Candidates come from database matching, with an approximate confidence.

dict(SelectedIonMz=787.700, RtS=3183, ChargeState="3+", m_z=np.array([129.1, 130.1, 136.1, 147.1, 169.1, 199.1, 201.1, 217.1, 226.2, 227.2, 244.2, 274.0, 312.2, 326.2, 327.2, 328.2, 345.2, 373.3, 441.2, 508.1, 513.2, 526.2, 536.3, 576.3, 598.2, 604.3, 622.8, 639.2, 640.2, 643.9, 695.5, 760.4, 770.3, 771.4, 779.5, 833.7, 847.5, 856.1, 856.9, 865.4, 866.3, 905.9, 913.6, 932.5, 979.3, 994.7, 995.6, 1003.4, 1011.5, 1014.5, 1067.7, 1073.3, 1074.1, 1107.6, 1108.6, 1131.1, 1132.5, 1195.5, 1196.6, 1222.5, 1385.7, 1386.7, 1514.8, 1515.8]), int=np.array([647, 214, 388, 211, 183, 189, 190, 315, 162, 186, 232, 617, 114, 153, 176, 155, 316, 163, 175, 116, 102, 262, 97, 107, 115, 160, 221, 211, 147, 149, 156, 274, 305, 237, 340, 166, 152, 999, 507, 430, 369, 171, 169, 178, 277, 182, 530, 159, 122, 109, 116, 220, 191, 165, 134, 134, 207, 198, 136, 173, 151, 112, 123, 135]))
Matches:
1. TDGVYDPVEYDKNPELYTSR, probability 0.99
Elemental formula: C104H153N25O38; Monoisotopic mass: 2360.0808 Da; Explained intensity: 39%; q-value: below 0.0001
Fragment assignments: 526.2 is y4, 639.2 is y5, 865.4 is y7, 979.3 is y8, 1107.6 is y9, 1222.5 is y10, 1385.7 is y11, 856.1 is y14++, 913.6 is y15++, 1073.3 is y18++, 217.1 is b2, 274.0 is b3, 536.3 is b5, 326.2 is b6++, 244.2 is y2-H2O, 199.1 is b2-H2O, 345.2 is y3-H2O or a4, 508.1 is y4-H2O or a5, 136.1 is immonium Y, 1108.6 is y9 iso1, 1386.7 is y11 iso1

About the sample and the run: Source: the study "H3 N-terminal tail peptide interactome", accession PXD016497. The sample derives from Xenopus laevis. Sample details: material: egg extract; extract: biotinylated H3.3 N-terminal tail peptide pull-down, streptavidin beads. The protease used was trypsin. The peptide ions were fragmented by HCD; the mass spectrometer was Orbitrap Fusion. Expect fragment mass errors of up to 0.5 m/z.